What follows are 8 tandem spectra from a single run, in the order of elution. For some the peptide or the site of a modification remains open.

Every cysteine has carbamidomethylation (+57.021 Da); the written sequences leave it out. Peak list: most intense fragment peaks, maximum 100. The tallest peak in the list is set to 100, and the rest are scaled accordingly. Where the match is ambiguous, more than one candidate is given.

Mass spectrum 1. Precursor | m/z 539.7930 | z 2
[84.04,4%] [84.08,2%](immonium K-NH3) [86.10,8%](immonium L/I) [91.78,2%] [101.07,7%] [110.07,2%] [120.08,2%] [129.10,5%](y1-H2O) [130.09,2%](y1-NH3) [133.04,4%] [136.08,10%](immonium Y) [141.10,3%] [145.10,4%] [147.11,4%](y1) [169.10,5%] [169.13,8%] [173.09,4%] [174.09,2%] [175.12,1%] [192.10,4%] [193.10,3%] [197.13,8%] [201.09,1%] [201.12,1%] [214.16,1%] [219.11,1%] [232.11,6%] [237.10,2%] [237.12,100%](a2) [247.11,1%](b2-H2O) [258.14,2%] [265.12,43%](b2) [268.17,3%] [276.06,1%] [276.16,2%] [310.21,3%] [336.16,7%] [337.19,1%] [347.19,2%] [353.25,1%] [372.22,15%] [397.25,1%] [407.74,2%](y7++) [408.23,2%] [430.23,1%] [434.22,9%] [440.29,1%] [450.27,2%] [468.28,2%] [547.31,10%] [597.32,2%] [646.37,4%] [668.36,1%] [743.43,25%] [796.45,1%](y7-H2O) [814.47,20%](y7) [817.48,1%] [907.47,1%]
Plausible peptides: {"TYLKPDVDK": 0.75, "other": 0.25}

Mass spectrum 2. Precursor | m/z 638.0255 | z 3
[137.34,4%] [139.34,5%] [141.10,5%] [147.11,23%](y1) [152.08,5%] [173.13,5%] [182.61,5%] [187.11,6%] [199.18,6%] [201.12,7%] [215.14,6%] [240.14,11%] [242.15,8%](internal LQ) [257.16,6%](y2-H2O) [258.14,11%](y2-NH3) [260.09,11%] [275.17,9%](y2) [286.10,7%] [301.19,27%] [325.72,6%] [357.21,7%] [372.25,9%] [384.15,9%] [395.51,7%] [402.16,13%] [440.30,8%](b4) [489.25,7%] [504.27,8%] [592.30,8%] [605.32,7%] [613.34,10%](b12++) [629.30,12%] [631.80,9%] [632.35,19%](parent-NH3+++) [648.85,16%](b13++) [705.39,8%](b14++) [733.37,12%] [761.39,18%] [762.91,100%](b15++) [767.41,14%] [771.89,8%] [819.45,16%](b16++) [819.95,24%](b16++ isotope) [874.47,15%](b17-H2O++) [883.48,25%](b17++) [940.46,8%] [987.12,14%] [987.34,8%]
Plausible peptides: {"RAIVVGERTEGGALDLQK": 0.90}
Precursor error: +0.5 ppm | Order taken from the database: R1-V4, V5-G12

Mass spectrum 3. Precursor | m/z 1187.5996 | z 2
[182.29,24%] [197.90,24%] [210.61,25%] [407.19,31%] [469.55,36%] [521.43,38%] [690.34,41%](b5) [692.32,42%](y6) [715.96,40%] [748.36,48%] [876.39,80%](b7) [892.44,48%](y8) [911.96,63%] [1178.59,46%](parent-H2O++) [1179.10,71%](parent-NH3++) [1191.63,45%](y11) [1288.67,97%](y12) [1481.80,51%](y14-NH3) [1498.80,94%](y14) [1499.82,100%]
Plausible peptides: {"EIYFHGEPIPVTVTVTNNTDK": 0.90}
Precursor error: -0.3 ppm | Protein: S-arrestin (Sag, P20443) | Protein positions: 213-233 | Order taken from the database: E1-H5, G6-E7, P8-I9, V11-V13, T14-V15, T16-K21

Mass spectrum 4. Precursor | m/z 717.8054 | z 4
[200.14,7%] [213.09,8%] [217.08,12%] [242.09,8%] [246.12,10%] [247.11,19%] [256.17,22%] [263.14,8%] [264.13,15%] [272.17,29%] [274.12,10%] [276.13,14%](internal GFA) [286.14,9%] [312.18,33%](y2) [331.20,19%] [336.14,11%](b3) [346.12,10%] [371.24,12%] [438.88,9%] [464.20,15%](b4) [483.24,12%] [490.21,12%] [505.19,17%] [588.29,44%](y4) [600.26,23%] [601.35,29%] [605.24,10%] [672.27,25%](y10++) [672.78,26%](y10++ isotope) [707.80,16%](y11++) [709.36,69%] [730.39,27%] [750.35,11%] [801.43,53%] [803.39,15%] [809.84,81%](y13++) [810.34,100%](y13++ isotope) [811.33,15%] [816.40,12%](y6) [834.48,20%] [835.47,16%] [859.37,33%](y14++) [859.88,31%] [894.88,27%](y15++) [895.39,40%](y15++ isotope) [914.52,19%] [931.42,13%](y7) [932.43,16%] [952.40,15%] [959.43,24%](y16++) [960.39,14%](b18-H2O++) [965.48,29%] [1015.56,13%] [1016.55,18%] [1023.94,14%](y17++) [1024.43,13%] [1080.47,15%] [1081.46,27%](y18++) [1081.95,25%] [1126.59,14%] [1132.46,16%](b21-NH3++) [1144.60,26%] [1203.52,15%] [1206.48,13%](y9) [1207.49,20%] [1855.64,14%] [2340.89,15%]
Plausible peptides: {"MGFQAATDEEAVGFAHCDDLDFEHR": 0.99}
Precursor error: +0.3 ppm | Protein: Vesicular inhibitory amino acid transporter (Slc32a1, O35633) | Protein positions: 31-55 | Order taken from the database: M1-F3, A5-T7, G13-F14, C17-D18, L20-D21, F22-E23, H24-R25
Probably mixed in: QYETLAEMVVPR (2+), giving y2 272.17, y3 371.24, y5 601.35, y6 730.39, y7 801.43, y8 914.52, y9 1015.56, y10 1144.60

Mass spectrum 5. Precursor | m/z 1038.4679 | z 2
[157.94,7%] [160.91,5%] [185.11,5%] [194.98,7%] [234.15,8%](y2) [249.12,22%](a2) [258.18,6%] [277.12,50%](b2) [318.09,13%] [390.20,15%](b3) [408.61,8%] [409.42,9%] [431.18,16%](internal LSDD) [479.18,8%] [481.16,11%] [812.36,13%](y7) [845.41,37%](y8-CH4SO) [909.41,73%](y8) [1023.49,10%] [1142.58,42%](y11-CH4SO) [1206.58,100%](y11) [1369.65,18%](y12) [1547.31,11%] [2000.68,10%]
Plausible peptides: {"FELSDDYPSLPSM(+15.99)GWTSK": 0.90}
Precursor error: +0.9 ppm | Protein: Beta-crystallin A2 (Cryba2, Q9JJV1) | Protein positions: 121-138 | Order taken from the database: F1-E2, S4-D6, P8-L10, S12-T16, S17-K18

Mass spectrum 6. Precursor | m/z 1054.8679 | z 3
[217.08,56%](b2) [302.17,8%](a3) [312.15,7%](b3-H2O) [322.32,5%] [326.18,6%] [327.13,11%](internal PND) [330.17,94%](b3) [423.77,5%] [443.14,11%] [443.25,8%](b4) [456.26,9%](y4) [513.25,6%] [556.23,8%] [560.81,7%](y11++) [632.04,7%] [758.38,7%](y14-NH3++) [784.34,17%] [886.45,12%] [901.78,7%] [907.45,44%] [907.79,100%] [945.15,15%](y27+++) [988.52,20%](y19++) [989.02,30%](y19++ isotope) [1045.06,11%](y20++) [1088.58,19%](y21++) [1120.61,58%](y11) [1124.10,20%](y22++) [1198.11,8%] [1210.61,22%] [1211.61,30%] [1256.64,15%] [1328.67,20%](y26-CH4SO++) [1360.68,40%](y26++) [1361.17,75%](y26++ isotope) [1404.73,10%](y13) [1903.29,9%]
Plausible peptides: {"SELLPNDM(+15.99)ASLGTTALQFHPAGPLQTPSPR": 0.90}
Precursor error: +0.1 ppm | Protein: Isoform 2 of C-terminal-binding protein 2 (Ctbp2, P56546-2) | Protein positions: 370-399 | Order taken from the database: S1-E2, P5-M8, G12-Q17, F18-H19, P20-T26, P27-R30

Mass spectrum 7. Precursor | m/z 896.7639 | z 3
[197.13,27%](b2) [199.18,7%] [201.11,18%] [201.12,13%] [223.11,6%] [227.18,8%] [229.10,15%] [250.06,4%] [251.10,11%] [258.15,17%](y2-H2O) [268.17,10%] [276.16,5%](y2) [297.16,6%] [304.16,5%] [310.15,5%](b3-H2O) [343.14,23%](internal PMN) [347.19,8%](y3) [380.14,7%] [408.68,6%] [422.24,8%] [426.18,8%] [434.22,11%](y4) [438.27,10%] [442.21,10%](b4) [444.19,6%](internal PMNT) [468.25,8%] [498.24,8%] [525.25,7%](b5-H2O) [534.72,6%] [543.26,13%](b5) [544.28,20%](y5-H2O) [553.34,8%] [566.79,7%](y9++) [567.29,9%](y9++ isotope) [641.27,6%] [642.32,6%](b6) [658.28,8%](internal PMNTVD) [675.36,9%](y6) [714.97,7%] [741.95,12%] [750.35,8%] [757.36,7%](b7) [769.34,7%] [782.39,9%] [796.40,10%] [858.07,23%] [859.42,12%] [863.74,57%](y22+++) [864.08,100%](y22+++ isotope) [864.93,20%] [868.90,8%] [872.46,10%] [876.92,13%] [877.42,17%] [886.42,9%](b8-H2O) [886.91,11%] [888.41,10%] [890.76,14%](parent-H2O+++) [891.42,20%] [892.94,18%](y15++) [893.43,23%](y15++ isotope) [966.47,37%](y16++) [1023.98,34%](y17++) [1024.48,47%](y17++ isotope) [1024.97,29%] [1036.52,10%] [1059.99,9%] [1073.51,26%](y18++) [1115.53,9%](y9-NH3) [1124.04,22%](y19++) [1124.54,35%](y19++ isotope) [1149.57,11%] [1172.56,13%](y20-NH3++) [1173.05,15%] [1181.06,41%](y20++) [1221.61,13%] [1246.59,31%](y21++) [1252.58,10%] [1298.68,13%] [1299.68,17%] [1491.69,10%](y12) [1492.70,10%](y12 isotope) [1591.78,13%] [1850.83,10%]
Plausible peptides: {"VPMNTVDFGHVTEEWRDLQSAEK": 0.99}
Precursor error: +1.8 ppm | Protein: Synaptotagmin-1 (Syt1, P46096) | Protein positions: 245-267 | Order taken from the database: G9-V11, T12-E14, W15-D17, L18-Q19, E22-K23

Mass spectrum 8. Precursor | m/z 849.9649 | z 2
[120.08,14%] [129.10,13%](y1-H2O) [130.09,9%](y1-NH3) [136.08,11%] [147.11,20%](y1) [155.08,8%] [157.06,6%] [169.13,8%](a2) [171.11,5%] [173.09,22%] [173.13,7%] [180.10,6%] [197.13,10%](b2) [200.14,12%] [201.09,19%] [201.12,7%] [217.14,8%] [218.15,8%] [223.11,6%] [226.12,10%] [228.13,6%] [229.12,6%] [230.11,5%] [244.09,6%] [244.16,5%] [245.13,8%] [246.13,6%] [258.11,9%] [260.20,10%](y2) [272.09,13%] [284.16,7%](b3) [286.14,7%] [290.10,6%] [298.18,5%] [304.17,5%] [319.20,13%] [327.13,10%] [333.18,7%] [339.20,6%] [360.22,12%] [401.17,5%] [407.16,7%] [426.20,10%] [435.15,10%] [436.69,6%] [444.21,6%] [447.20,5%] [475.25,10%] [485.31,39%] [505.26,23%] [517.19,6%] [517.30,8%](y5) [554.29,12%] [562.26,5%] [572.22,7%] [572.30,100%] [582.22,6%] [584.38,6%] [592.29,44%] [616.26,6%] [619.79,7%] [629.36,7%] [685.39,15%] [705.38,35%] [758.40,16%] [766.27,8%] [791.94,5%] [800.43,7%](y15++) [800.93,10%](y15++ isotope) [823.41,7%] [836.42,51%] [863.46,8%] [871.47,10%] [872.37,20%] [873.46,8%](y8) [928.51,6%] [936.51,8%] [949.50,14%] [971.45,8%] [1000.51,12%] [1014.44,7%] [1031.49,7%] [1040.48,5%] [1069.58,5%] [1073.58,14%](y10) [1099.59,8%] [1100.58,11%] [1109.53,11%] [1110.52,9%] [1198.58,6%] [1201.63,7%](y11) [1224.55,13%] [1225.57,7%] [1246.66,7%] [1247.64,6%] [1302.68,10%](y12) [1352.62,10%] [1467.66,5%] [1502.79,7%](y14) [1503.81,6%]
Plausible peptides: {"VPSLTQTVENIGAELK": 0.90}
Precursor error: -2.8 ppm | Protein: Proton-coupled zinc antiporter SLC30A9, mitochondrial (Slc30a9, Q5IRJ6) | Protein positions: 84-99 | Order taken from the database: T7-V8, E9-I11, G12-E14

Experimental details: The sample was taken from Mus musculus. Sample conditions: material: retina; genotype: wild type; health: healthy; time: postnatal day 38; setting: dark rearing to postnatal day 28, then cyclic light rearing for 9 days; sex: male. Digestion of the proteins employed trypsin. These are HCD spectra acquired on Q Exactive.